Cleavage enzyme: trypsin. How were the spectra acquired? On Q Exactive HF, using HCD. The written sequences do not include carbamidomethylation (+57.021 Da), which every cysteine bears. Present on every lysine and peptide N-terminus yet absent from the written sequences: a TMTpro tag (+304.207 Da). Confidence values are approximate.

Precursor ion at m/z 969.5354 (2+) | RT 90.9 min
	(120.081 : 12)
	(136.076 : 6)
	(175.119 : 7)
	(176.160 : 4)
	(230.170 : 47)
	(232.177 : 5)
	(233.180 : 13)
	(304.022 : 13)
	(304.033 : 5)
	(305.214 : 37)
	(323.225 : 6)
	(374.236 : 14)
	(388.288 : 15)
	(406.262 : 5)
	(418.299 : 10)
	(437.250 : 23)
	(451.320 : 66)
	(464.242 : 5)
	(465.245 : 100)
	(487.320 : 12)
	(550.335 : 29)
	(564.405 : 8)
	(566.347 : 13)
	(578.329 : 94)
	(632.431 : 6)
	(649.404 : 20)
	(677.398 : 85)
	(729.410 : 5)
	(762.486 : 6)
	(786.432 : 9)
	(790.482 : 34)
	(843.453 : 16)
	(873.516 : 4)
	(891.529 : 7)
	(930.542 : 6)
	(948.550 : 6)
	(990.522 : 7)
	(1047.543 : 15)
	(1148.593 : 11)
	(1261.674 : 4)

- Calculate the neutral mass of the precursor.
  1937.056 Da, found by subtracting 1.00728 from the m/z and multiplying the difference by 2.

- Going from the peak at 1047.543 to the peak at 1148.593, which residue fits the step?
  The gap is 101.050, which matches threonine (T), residue mass 101.048.

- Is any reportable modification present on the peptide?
  No, there is none to report.

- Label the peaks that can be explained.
  465.245 b1, 578.329 b2, 677.398 b3, 451.320 y1, 305.214 intact tag, 790.482 b4, 550.335 a2, 437.250 a1, 649.404 a3, 843.453 y5, 1047.543 y7, 566.347 y2, 120.081 Imm-F, 1148.593 y8, 786.432 y4, 891.529 b5, 990.522 y6, 136.076 Imm-Y, 762.486 a4, 948.550 b6, 930.542 b6-H2O, 729.410 y3, 873.516 b5-H2O, 1261.674 y9

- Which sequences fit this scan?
  CLVLTGFGGYDK, 0.99

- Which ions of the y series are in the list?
  y1, y2, y3, y4, y5, y6, y7, y8 and y9.

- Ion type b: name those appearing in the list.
  b1, b2, b3, b4, b5 and b6.

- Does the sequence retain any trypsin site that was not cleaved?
  No missed sites.